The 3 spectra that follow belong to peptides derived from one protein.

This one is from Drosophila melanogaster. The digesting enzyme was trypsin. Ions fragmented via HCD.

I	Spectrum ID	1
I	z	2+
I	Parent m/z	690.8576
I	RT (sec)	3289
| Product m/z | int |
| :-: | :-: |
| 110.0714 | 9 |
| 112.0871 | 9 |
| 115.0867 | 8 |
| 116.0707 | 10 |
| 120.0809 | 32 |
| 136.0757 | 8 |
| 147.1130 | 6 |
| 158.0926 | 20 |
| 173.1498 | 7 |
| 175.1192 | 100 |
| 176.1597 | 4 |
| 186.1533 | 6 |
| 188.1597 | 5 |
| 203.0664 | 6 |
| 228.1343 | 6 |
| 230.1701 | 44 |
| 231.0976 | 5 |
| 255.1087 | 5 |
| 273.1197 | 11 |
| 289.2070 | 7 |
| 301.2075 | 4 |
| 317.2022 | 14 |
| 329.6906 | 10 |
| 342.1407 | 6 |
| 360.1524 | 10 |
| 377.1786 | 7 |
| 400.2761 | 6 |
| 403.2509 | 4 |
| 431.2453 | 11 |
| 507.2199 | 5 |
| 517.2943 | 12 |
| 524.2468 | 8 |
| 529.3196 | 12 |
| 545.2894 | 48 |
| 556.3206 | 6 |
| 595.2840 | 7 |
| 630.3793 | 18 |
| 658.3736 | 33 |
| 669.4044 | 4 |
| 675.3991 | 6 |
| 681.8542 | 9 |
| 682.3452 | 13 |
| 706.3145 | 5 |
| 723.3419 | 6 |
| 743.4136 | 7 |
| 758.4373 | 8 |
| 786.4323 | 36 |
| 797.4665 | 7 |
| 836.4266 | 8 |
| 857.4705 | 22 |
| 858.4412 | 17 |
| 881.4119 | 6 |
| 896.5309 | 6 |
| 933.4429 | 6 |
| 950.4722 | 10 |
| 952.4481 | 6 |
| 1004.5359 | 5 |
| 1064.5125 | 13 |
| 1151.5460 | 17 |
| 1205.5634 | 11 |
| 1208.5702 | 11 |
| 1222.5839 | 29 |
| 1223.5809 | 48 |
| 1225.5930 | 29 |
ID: [TMT6plex]-SNNLQAFSDR - 0.99
Marked peaks:
* 175.1192 = y(1)
* 377.1786 = y(3)
* 524.2468 = y(4)
* 595.2840 = y(5)
* 723.3419 = y(6)
* 836.4266 = y(7)
* 950.4722 = y(8)
* 1064.5125 = y(9)
* 317.2022 = b(1)
* 431.2453 = b(2)
* 545.2894 = b(3)
* 658.3736 = b(4)
* 786.4323 = b(5)
* 857.4705 = b(6)
* 1004.5359 = b(7)
* 158.0926 = y(1)-NH3
* 273.1197 = y(2)-NH3
* 360.1524 = y(3)-NH3
* 507.2199 = y(4)-NH3
* 706.3145 = y(6)-NH3
* 933.4429 = y(8)-NH3
* 289.2070 = a(1)
* 403.2509 = a(2)
* 517.2943 = a(3)
* 630.3793 = a(4)
* 758.4373 = a(5)
* 681.8542 = p-H2O 2+
* 682.3452 = p-NH3 2+
* 203.0664 = internal SD
* 228.1343 = internal NL
* 112.0871 = immonium R-NH3
* 120.0809 = immonium F
* 230.1701 = tag ion

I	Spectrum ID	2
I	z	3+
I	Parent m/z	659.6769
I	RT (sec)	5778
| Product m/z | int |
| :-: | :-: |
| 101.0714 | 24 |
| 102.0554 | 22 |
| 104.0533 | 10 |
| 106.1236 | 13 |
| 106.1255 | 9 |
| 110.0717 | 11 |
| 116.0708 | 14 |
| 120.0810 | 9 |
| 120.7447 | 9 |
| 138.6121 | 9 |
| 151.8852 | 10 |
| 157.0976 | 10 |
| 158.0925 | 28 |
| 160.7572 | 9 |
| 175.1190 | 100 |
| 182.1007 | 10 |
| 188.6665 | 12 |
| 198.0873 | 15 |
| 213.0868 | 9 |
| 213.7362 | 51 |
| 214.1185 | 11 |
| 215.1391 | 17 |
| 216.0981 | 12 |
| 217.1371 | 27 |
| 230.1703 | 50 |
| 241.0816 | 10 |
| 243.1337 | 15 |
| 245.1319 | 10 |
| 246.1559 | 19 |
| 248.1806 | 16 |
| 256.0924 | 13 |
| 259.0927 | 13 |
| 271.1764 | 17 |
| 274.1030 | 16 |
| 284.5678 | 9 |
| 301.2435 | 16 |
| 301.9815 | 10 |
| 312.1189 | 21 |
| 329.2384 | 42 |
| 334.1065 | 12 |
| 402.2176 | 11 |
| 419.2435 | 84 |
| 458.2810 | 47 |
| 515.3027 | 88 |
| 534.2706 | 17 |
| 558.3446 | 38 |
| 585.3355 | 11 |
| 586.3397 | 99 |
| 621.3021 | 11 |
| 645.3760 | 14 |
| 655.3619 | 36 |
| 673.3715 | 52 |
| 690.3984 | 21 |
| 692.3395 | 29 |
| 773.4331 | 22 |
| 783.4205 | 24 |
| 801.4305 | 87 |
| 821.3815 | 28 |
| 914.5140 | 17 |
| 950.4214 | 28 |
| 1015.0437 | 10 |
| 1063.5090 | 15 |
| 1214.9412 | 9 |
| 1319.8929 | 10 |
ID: [TMT6plex]-VEGASQLLEEASDMLR - 0.99
Marked peaks:
* 175.1190 = y(1)
* 419.2435 = y(3)
* 534.2706 = y(4)
* 621.3021 = y(5)
* 692.3395 = y(6)
* 821.3815 = y(7)
* 950.4214 = y(8)
* 1063.5090 = y(9)
* 329.2384 = b(1)
* 458.2810 = b(2)
* 515.3027 = b(3)
* 586.3397 = b(4)
* 673.3715 = b(5)
* 801.4305 = b(6)
* 914.5140 = b(7)
* 158.0925 = y(1)-NH3
* 271.1764 = y(2)-NH3
* 402.2176 = y(3)-NH3
* 655.3619 = b(5)-H2O
* 783.4205 = b(6)-H2O
* 301.2435 = a(1)
* 558.3446 = a(4)
* 645.3760 = a(5)
* 773.4331 = a(6)
* 198.0873 = internal SQ-H2O
* 215.1391 = internal LE-CO
* 216.0981 = internal SQ
* 217.1371 = internal ML-CO
* 241.0816 = internal EE-H2O
* 243.1337 = internal LE
* 245.1319 = internal ML
* 256.0924 = internal ASD-H2O
* 259.0927 = internal EE
* 274.1030 = internal ASD
* 334.1065 = internal SDM
* 101.0714 = immonium Q
* 102.0554 = immonium E
* 104.0533 = immonium M
* 230.1703 = tag ion

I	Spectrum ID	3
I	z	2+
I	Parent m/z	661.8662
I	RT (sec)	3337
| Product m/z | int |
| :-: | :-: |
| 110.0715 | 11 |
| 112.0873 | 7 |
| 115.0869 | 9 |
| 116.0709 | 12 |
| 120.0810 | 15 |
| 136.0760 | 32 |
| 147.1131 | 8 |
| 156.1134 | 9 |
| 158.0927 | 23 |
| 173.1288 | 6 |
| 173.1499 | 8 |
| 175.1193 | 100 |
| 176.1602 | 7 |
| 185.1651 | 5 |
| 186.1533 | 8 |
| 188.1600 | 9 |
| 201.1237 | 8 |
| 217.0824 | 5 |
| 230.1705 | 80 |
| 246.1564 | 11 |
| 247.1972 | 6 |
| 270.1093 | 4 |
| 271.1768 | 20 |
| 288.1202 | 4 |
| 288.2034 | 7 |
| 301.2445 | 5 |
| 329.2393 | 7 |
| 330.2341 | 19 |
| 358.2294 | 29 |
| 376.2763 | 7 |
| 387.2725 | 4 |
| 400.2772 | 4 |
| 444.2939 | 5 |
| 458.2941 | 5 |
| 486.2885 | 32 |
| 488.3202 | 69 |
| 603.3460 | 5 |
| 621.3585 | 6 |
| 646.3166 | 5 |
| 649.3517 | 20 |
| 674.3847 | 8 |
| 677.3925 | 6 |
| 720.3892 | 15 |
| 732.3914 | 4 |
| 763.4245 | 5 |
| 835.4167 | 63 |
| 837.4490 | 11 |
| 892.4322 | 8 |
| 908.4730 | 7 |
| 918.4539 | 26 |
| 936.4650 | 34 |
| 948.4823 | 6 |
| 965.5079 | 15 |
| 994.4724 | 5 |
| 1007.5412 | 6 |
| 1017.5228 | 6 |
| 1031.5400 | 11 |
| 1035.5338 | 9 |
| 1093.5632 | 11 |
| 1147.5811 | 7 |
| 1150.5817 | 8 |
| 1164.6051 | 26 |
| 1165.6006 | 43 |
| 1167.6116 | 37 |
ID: [TMT6plex]-QQYADTVLR - 0.99
Marked peaks:
* 175.1193 = y(1)
* 288.2034 = y(2)
* 387.2725 = y(3)
* 488.3202 = y(4)
* 603.3460 = y(5)
* 674.3847 = y(6)
* 837.4490 = y(7)
* 965.5079 = y(8)
* 358.2294 = b(1)
* 486.2885 = b(2)
* 649.3517 = b(3)
* 720.3892 = b(4)
* 835.4167 = b(5)
* 936.4650 = b(6)
* 1035.5338 = b(7)
* 158.0927 = y(1)-NH3
* 271.1768 = y(2)-NH3
* 948.4823 = y(8)-NH3
* 918.4539 = b(6)-H2O
* 1017.5228 = b(7)-H2O
* 330.2341 = a(1)
* 458.2941 = a(2)
* 621.3585 = a(3)
* 908.4730 = a(6)
* 1007.5412 = a(7)
* 173.1288 = internal TV-CO
* 201.1237 = internal TV
* 217.0824 = internal DT
* 270.1093 = internal ADT-H2O
* 288.1202 = internal ADT
* 112.0873 = immonium R-NH3
* 136.0760 = immonium Y
* 230.1705 = tag ion

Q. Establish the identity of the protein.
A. Vinculin (Vinc, O46037).

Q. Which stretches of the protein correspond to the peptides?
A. VEGASQLLEEASDMLR (80-95), SNNLQAFSDR (515-524), QQYADTVLR (586-594).

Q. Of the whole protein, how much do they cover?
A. 35 of 961 residues (4%).